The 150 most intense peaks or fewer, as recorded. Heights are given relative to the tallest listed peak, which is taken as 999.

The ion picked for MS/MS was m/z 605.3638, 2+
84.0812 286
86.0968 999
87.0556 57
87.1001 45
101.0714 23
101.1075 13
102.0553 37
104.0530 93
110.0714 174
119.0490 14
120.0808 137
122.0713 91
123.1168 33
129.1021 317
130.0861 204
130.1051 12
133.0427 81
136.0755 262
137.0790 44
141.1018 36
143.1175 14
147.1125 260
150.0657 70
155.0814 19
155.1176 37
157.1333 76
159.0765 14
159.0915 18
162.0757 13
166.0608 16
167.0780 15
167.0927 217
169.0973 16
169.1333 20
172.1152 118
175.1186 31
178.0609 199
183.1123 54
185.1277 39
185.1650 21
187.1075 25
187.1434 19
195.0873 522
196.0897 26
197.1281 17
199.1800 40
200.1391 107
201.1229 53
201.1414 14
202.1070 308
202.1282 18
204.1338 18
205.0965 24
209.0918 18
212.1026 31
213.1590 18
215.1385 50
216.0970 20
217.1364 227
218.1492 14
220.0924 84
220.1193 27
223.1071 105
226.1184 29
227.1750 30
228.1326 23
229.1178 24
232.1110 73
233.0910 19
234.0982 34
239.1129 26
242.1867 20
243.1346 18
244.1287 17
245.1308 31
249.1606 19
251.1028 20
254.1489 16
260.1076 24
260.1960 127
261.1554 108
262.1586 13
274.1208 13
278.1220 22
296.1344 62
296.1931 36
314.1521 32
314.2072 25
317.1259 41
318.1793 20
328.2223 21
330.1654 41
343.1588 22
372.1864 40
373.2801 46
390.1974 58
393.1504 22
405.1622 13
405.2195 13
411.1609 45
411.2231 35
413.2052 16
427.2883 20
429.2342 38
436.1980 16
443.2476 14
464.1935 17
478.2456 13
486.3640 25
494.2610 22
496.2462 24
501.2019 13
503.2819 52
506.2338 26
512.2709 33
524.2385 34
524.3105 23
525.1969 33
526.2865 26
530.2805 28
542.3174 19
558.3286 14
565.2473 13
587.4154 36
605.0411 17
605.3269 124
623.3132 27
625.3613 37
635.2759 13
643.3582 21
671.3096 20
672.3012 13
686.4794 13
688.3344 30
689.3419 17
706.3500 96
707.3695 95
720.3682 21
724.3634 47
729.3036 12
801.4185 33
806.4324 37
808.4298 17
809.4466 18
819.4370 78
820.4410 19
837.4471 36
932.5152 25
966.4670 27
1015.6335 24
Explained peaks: 147.1125 (y1 +K), 260.1960 (y2 +L), 373.2801 (y3 +L), 486.3640 (y4 +L), 587.4154 (y5 +T), 686.4794 (y6 +V), 1015.6335 (y9 +TDI), 195.0873 (b2 +GH), 296.1344 (b3 +T), 411.1609 (b4 +D), 623.3132 (b6 +IV), 724.3634 (b7 +T), 837.4471 (b8 +L), 129.1021 (y1-18), 130.0861 (y1-17), 242.1867 (y2-18), 278.1220 (b3-18), 393.1504 (b4-18), 506.2338 (b5-18), 706.3500 (b7-18), 819.4370 (b8-18), 932.5152 (b9-18), 167.0927 (a2), 809.4466 (a8), 183.1123 (internal-VT-18), 185.1650 (internal-IV-28), 187.1434 (internal-TL-28), 197.1281 (internal-TL-18), 199.1800 (internal-LL-28), 201.1229 (internal-VT), 213.1590 (internal-IV), 215.1385 (internal-TL), 227.1750 (internal-LL), 229.1178 (internal-DI), 239.1129 (internal-HT), 314.2072 (internal-IVT), 328.2223 (internal-TLL), 330.1654 (internal-TDI), 427.2883 (internal-IVTL), 429.2342 (internal-TDIV), 84.0812 (K-17 immonium), 86.0968 (L/I immonium), 101.1075 (K immonium), 110.0714 (H immonium), 87.1001 (L/I immonium iso1), 130.1051 (y1-18 iso1), 196.0897 (b2 iso1), 202.1282 (internal-VT iso1), 820.4410 (b8-18 iso1)
Rank 1: GHTDIVTLLLK [confident]
PTMs: none; Molecular formula: C55H96N14O16; Precursor error: +0.1 ppm; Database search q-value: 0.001; Stretches of unproven order: G1-H2

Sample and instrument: The digesting enzyme was trypsin. For these measurements the instrument was Q Exactive HF and fragmentation was done by HCD.